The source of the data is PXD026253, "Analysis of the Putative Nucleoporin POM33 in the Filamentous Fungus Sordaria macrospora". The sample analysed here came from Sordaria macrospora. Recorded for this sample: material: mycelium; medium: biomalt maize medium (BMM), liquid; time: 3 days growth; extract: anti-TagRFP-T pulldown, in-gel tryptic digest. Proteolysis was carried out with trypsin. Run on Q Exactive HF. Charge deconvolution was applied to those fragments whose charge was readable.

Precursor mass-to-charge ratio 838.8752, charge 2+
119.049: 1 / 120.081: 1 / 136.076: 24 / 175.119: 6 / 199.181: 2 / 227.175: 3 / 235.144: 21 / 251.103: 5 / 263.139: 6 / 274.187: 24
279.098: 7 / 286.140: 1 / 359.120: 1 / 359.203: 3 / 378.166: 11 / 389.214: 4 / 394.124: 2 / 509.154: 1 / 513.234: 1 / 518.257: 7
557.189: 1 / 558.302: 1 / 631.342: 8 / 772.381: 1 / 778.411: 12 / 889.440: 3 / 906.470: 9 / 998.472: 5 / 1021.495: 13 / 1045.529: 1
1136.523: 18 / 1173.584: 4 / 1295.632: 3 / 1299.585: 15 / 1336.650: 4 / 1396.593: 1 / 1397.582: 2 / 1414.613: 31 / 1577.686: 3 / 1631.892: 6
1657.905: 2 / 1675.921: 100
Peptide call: VYDYDDQFIEDVR, probability 99%
Modified residues: none
Elemental formula: C75H105N17O27
Calculated monoisotopic mass: 1675.7366 Da
Bonds covered: 12 of 12
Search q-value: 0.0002
Protein match: Peptide transporter PTR2 (SMACR_07567, A0A8S8ZVS7)
Protein's organism: Sordaria macrospora
Ions assigned: {"175.12": "y1+", "274.19": "y2+", "389.21": "y3+", "518.26": "y4+", "631.34": "y5+", "778.41": "y6+", "906.47": "y7+", "1021.50": "y8+", "1136.52": "y9+", "1299.59": "y10+", "1414.61": "y11+", "1577.69": "y12+", "263.14": "b2+", "378.17": "b3+", "889.44": "y7-NH3+", "1396.59": "y11-H2O+", "1397.58": "y11-NH3+", "235.14": "a2+", "251.10": "YD-CO internal", "279.10": "YD internal", "359.12": "DDQ internal", "394.12": "DYD internal", "509.15": "DYDD internal", "557.19": "YDYD internal", "120.08": "F immonium", "136.08": "Y immonium"}